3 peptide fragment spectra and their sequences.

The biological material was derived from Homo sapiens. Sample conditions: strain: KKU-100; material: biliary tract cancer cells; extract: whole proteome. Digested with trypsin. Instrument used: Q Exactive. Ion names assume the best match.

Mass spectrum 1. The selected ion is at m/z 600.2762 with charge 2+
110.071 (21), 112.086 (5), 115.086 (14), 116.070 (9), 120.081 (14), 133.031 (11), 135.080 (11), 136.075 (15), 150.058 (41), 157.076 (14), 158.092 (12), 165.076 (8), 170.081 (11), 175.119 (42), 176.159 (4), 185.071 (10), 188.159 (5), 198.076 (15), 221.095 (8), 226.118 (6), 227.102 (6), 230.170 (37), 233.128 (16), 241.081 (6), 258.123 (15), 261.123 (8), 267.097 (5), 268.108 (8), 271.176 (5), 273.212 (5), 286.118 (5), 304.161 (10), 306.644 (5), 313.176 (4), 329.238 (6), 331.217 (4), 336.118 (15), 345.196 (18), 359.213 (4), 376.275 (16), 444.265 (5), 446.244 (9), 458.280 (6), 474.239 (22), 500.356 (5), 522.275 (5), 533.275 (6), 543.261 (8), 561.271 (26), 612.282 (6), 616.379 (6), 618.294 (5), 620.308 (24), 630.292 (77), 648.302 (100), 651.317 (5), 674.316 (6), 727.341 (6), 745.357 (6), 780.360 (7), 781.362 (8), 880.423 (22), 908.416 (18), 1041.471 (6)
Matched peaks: y1 +M (150.058), y2 +A (221.095), b1 +(tmt)-D (345.196), b2 +E (474.239), b3 +S (561.271), b4 +S (648.302), b5 +P (745.357), b6 +Y (908.416), b3-H2O (543.261), b4-H2O (630.292), b5-H2O (727.341), a2 (446.244), a3 (533.275), a4 (620.308), a6 (880.423), internal PY-CO (233.128), internal PY (261.123), imm(Y) (136.075), tag ion (230.170)
Best match: (tmt)-DESSPYAAM
Match probability: 99%
From protein: Small ribosomal subunit protein uS11 (RPS14, P62263)
Peptide ends: one end was not made by the enzyme

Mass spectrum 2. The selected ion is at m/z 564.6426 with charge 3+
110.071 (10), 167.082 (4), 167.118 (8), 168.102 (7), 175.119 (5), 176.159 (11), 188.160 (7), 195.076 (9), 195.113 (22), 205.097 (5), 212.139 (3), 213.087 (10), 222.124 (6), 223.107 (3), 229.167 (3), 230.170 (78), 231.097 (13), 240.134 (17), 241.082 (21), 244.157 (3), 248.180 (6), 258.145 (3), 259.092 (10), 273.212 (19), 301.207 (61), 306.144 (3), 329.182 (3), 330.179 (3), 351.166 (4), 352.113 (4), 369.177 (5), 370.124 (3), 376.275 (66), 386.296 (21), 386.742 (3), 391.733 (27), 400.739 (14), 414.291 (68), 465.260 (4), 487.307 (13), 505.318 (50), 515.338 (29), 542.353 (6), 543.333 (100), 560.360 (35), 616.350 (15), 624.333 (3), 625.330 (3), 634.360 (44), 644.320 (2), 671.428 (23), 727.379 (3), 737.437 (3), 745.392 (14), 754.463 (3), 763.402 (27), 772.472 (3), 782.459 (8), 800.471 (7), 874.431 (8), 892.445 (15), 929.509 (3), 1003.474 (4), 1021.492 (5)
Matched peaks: y1 +K(tmt) (376.275), y2 +E (505.318), y3 +E (634.360), y4 +E (763.402), y5 +E (892.445), y6 +E (1021.492), b4 (671.428), b5 +E (800.471), b5²⁺ (400.739), b6 +E (929.509), b6²⁺ (465.260), y2-H2O (487.307), y2-H2O²⁺ (244.157), y3-H2O (616.350), y4-H2O (745.392), y5-H2O (874.431), y6-H2O (1003.474), b2-H2O (167.118), b5-H2O (782.459), b5-H2O²⁺ (391.733), a5 (772.472), tag ion (230.170)
Best match: ALEK(tmt)EEEEEK(tmt)
Match probability: 99%
From protein: Pre-mRNA-processing factor 40 homolog A (PRPF40A, O75400)

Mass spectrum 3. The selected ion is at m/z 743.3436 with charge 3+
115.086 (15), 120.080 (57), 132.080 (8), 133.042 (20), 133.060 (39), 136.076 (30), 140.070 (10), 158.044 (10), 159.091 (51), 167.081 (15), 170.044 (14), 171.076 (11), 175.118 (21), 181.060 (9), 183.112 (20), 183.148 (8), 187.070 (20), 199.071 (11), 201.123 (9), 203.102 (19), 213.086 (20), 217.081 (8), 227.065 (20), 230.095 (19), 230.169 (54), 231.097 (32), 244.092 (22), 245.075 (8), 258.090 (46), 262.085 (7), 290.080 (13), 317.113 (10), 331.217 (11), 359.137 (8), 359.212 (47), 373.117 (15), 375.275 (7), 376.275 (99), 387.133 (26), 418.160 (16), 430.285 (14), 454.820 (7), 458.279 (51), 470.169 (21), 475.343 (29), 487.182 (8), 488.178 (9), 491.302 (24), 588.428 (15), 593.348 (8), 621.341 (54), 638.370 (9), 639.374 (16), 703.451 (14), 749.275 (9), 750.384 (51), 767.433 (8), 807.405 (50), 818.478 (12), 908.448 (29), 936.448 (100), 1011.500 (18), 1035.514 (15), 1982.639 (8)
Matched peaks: y1 +N (133.060), y6 (749.275), b1 +(tmt)-E (359.212), b2 +V (458.279), b3 +Y (621.341), b4 +E (750.384), b5 +G (807.405), b6 +E (936.448), b7 +V (1035.514), y2-H2O (244.092), y2-NH3 (245.075), a1 (331.217), a2 (430.285), a3 (593.348), a6 (908.448), internal TPC(cam) (359.137), internal PC(cam)E (387.133), internal TPC(cam)E (488.178), imm(C(cam)) (133.042), imm(Y) (136.076), tag ion (230.169)
Best match: (tmt)-EVYEGEVTELTPC(cam)ETEN
Match probability: 99%
From protein: RuvB-like 1 (RUVBL1, Q9Y265)
Peptide ends: one end was not made by the enzyme